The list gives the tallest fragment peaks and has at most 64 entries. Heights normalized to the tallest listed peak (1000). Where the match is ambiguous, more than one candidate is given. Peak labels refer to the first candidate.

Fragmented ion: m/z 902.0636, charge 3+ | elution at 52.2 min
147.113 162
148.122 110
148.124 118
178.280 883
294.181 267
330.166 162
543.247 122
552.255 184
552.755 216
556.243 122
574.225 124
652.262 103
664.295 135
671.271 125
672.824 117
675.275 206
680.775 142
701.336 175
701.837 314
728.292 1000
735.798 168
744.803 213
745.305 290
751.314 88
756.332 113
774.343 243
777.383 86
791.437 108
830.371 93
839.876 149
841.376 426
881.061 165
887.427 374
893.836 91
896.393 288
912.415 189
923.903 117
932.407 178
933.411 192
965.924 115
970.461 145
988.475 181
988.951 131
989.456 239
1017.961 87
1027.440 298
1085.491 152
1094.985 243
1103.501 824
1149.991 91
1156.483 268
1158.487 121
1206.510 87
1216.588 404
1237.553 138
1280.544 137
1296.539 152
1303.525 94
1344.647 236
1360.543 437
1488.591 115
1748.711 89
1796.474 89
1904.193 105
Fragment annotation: 147.113 -> y1 +K; 294.181 -> y2 +F; 556.243 -> y4 +M[+15.9949]D; 671.271 -> y5 +D; 728.292 -> y6 +G; 841.376 -> y7 +L; 912.415 -> y8 +A; 1027.440 -> y9 +D; 1156.483 -> y10 +E; 1303.525 -> y11 +M[+15.9949]; 652.262 -> y11^2+; 1360.543 -> y12 +G; 680.775 -> y12^2+; 1488.591 -> y13 +Q; 744.803 -> y13^2+; 965.924 -> y17^2+; 574.225 -> b5; 675.275 -> b6 +T; 774.343 -> b7 +V; 887.427 -> b8 +L; 988.475 -> b9 +T; 1103.501 -> b10 +D; 552.255 -> b10^2+; 1216.588 -> b11 +I; 1344.647 -> b12 +Q; 672.824 -> b12^2+; 701.336 -> b13^2+ +G; 932.407 -> b17^2+; 988.951 -> b18^2+ +L; 664.295 -> y6-CH4SO; 777.383 -> y7-CH4SO; 1296.539 -> y12-CH4SO; 735.798 -> y13-H2O^2+; 756.332 -> b7-H2O; 970.461 -> b9-H2O; 1085.491 -> b10-H2O; 543.247 -> b10-H2O^2+; 830.371 -> b15-H2O^2+; 923.903 -> b17-NH3^2+; 896.393 -> precursor-NH3^3+; 330.166 -> internal-LTD; 552.755 -> b10^2+ iso1; 745.305 -> y13^2+ iso1; 989.456 -> b18^2+ iso1
Leading candidate: SGEHYTVLTDIQGM[+15.9949]EDALGDM[+15.9949]DFK - 99%
Modified residues: oxidation on M14 and oxidation on M21 | Molecular formula: C114H174N28O44S2 | Precursor mass error: +0.4 ppm | Species: Bacillus subtilis | Neutral mass: 2703.169 Da

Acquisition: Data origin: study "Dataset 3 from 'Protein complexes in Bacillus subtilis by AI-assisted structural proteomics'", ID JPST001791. This one is from Bacillus subtilis subsp. subtilis str. 168. Sample conditions: strain: 168; material: cells, soluble proteome; treatment: in-cell crosslinking with DSSO; extract: crosslinked peptides enriched by cation exchange and size exclusion chromatography. The sample was digested using trypsin. Acquisition instrument: Orbitrap Fusion Lumos.